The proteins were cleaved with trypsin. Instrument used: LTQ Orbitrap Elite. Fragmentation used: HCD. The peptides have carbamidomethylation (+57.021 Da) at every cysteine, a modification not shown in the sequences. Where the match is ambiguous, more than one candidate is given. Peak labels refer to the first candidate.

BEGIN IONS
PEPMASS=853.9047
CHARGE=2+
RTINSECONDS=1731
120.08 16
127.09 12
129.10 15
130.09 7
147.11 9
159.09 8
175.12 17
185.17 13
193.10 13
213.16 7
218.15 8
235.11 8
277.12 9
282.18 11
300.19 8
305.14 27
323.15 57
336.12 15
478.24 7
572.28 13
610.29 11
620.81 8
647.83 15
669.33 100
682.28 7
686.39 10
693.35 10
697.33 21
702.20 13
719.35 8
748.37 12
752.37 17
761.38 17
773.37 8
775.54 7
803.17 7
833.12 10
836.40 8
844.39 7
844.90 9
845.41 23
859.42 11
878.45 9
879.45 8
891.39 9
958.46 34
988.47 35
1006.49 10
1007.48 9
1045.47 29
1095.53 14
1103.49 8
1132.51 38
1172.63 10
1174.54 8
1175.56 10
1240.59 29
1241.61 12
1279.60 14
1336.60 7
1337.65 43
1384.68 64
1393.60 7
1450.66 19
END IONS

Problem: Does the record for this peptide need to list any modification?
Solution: Yes. To be listed: deamidation on Q13.

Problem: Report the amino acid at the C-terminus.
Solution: Lysine (K)

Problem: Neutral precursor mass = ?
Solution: First m/z − 1.00728, then × 2: 1705.795 Da.

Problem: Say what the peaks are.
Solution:
129.10 → y(1)-18
130.09 → y(1)-17
147.11 → y(1)
159.09 → imm. W
218.15 → y(2)
282.18 → internal-PIA
305.14 → b(3)-18
323.15 → b(3)
719.35 → b(7)
752.37 → y(14)-18^2
761.38 → y(14)^2
844.90 → precursor-18^2
845.41 → precursor-17^2
958.46 → b(10)
988.47 → y(9)
1103.49 → y(10)
1174.54 → y(11)
1384.68 → y(13)

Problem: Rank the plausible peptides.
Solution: NAHPIADPAAWEQ[Deamidated]SAK, 85%

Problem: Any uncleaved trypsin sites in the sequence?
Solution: Count: 0.

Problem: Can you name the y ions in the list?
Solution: y1, y2, y9, y10, y11, y13 and y14.